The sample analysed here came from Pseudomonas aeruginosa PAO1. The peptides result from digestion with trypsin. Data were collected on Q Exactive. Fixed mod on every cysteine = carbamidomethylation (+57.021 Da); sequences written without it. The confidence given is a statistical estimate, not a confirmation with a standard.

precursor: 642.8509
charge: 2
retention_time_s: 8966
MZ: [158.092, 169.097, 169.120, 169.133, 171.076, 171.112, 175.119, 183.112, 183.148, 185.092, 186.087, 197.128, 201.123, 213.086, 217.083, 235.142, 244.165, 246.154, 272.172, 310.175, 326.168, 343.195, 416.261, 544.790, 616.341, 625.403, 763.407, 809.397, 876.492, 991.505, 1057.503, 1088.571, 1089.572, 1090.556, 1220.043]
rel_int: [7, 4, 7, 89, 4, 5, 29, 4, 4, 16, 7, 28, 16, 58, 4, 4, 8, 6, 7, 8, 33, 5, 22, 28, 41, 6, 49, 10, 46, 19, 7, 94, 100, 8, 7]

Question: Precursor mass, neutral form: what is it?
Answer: 1283.687 Da, the result of (m/z minus 1.00728) times 2.

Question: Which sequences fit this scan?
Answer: PVPDLFAEGLAR [99%]

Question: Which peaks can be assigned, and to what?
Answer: 158.092 = y1-NH3+, 169.133 = a2+, 171.112 = int GL, 175.119 = y1+, 185.092 = int PD-CO, 197.128 = b2+, 213.086 = int PD, 246.154 = y2+, 326.168 = int PDL, 416.261 = y4+, 544.790 = y10++, 616.341 = y6+, 763.407 = y7+, 876.492 = y8+, 1088.571 = y10+, 1089.572 = y10+ isotope

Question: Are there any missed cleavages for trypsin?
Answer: Missed cleavages: none.

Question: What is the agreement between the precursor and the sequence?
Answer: The calculated value is m/z 642.8510, and the resulting error is -0.1 ppm.